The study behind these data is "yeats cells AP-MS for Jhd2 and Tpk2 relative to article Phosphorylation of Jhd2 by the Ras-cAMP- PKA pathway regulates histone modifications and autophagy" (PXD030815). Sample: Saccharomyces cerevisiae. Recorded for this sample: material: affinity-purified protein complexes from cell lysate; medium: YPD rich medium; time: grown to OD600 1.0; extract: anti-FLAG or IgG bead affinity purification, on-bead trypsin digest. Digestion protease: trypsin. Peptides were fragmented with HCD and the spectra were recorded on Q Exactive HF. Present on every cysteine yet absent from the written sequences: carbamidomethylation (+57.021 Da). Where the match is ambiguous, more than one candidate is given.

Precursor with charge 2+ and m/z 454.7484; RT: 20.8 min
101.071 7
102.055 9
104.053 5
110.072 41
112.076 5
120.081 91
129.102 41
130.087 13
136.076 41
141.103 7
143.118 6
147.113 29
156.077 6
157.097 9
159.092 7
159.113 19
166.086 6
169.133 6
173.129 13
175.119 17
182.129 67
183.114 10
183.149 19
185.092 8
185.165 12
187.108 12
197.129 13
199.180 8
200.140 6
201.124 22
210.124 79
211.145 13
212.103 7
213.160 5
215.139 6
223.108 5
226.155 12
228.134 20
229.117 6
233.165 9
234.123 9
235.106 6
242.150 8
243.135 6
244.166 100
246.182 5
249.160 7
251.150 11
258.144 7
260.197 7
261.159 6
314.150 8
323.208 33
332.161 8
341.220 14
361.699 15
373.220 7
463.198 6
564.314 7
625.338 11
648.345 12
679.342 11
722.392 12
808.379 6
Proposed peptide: VSPSFMLK (0.55)
Neutral mass: 907.482 Da
Peak identities:
120.081 → immonium F
129.102 → y1-H2O
147.113 → y1
159.113 → a2
361.699 → y6++
130.087 → y1-NH3
722.392 → y6
187.108 → b2
625.338 → y5
332.161 → internal-PSF
314.150 → internal-PSF-H2O
260.197 → y2
463.198 → internal-PSFM
104.053 → immonium M